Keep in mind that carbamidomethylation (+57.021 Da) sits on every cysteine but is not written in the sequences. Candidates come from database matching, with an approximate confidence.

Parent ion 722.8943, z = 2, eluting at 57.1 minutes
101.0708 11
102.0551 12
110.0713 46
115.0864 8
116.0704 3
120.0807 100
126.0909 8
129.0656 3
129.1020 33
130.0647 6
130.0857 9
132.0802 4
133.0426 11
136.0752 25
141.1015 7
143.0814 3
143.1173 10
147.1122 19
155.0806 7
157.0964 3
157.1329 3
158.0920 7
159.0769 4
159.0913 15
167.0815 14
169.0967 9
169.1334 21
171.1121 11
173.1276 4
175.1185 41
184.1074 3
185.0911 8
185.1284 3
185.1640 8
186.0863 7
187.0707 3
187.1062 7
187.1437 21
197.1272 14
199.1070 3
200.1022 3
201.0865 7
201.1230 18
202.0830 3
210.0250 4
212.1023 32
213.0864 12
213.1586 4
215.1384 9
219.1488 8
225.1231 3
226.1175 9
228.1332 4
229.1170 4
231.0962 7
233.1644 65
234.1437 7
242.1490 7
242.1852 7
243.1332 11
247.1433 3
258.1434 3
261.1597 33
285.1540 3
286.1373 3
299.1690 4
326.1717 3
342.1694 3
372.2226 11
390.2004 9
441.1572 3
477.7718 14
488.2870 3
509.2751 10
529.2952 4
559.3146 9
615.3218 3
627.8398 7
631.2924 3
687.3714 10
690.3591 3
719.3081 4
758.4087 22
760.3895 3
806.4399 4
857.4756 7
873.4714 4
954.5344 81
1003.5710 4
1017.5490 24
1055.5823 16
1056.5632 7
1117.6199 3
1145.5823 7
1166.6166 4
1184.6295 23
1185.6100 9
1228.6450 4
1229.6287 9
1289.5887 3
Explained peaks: 101.0708 [immonium Q], 102.0551 [immonium E], 120.0807 [immonium F], 158.0920 [y1-NH3], 175.1185 [y1], 233.1644 [a2], 261.1597 [b2], 299.1690 [int VAQ], 390.2004 [b3], 477.7718 [y9^2], 488.2870 [y4], 559.3146 [y5], 687.3714 [b6], 758.4087 [b7], 857.4756 [y8], 954.5344 [y9], 1055.5823 [y10], 1166.6166 [y11-H2O], 1184.6295 [y11]
Sequences that fit: {"FLETPVAQAAIER": "very high, 99%"}
Modifications: none; Share of listed intensity explained: 41%; Backbone bonds with an ion: 9 of 12; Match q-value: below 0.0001; Protein's organism: Phaeocystis antarctica; Residues whose order the peaks leave open: F1-L2, A10-E12

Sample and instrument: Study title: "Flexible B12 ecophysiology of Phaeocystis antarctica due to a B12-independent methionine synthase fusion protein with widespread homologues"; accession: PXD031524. This sample is of Phaeocystis antarctica origin. Protein digestion was performed with trypsin. These spectra were measured on Q Exactive.